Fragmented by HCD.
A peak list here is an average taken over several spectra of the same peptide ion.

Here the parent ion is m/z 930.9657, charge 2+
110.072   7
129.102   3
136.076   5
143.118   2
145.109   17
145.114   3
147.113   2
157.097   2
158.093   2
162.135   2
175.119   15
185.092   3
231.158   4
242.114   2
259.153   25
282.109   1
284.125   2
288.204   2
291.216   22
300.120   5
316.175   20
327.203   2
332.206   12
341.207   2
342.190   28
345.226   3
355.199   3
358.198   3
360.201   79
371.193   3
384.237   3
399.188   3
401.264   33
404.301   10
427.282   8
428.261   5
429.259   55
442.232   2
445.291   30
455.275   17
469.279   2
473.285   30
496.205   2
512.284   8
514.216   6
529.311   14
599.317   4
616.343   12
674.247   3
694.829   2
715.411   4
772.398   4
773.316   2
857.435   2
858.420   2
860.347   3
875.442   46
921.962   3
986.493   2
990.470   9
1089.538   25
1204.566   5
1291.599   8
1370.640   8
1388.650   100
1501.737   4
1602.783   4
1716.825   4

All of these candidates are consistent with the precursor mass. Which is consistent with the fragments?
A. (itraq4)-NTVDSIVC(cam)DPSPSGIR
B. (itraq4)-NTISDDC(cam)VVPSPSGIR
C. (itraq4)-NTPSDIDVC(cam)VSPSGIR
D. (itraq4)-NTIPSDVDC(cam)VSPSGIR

Choice D ((itraq4)-NTIPSDVDC(cam)VSPSGIR). Matches among the b and y ions: 9 for A, 12 for B, 14 for C and 20 for D.

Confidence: 0.99
Fragment annotation: y(13) at 1388.650 | b(2) at 360.201 | y(8) at 875.442 | a(3) at 445.291 | b(3) at 473.285 | b(2)-H2O at 342.190 | b(1) at 259.153 | y(10) at 1089.538 | b(3)-H2O at 455.275 | intact tag at 145.109 | y(1) at 175.119 | y(5) at 529.311 | a(2) at 332.206 | y(6) at 616.343 | y(9) at 990.470 | y(5)-NH3 at 512.284 | y(13)-H2O at 1370.640 | y(12) at 1291.599 | internal-PSDVD at 514.216 | internal-PSD at 300.120 | y(11) at 1204.566 | b(6) at 772.398 | a(1) at 231.158 | y(6)-NH3 at 599.317 | y(7) at 715.411 | y(14) at 1501.737 | y(15) at 1602.783 | y(3) at 345.226 | internal-PSDV at 399.188 | internal-VSPS at 371.193 | internal-PSDVDC(cam) at 674.247 | internal-PSGI at 355.199 | prec-H2O++ at 921.962 | internal-PS at 185.092 | internal-PS-CO at 157.097 | y(13)++ at 694.829 | y(8)-NH3 at 858.420 | y(1)-NH3 at 158.093 | internal-PSG at 242.114 | b(8) at 986.493 | y(2) at 288.204 | y(8)-H2O at 857.435 | internal-PSD-H2O at 282.109